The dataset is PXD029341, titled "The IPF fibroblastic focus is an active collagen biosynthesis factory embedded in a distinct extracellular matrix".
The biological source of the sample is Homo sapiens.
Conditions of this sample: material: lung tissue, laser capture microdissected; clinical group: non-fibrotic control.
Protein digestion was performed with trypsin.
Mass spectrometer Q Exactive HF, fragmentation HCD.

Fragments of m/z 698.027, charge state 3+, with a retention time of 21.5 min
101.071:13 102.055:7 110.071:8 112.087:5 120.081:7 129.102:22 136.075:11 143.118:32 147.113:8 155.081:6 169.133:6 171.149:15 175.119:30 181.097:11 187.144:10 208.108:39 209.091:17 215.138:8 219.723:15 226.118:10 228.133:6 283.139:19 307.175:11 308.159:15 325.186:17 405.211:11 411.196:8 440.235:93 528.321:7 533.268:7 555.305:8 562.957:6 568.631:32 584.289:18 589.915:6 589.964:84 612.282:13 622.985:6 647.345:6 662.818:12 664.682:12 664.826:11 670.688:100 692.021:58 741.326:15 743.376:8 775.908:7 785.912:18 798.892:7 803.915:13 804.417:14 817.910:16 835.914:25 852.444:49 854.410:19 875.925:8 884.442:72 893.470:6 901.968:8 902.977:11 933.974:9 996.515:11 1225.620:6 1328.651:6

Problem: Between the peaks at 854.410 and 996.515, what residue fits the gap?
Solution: Taking the difference yields 142.105, in agreement with lysine (K) with methylation, residue mass 142.111.

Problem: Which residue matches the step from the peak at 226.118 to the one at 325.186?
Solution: The two peaks differ by 99.068; this matches valine (V), residue mass 99.068.

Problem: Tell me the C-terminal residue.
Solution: R = arginine.

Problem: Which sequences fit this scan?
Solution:
1. QPVPGQQM(ox)TLK(me)IEGDHGAR 0.90

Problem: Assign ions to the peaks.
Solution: 101.07 (a1) | 102.06 (Imm-E) | 110.07 (Imm-H) | 112.09 (Imm-R-NH3) | 155.08 (int PG) | 175.12 (y1) | 187.14 (int TL-CO) | 208.11 (b2-H2O) | 209.09 (b2-NH3) | 215.14 (int TL) | 226.12 (b2) | 283.14 (int PGQ) | 307.18 (b3-H2O) | 308.16 (b3-NH3) | 325.19 (b3) | 405.21 (b4-NH3) | 411.20 (int PGQQ) | 440.24 (y4) | 555.31 (y10^2+) | 589.96 (y16^3+) | 612.28 (y6) | 622.99 (y17^3+) | 692.02 (prec-H2O^3+) | 741.33 (y7) | 743.38 (y13^2+) | 798.89 (y14-NH3^2+) | 803.92 (y15-CH4SO^2+) | 804.42 (y15-CH4SO^2+ 13C) | 817.91 (b15-H2O^2+) | 835.91 (y15^2+) | 852.44 (y16-CH4SO^2+) | 854.41 (y8) | 875.93 (y16-NH3^2+) | 884.44 (y16^2+) | 933.97 (y17^2+) | 996.52 (y9)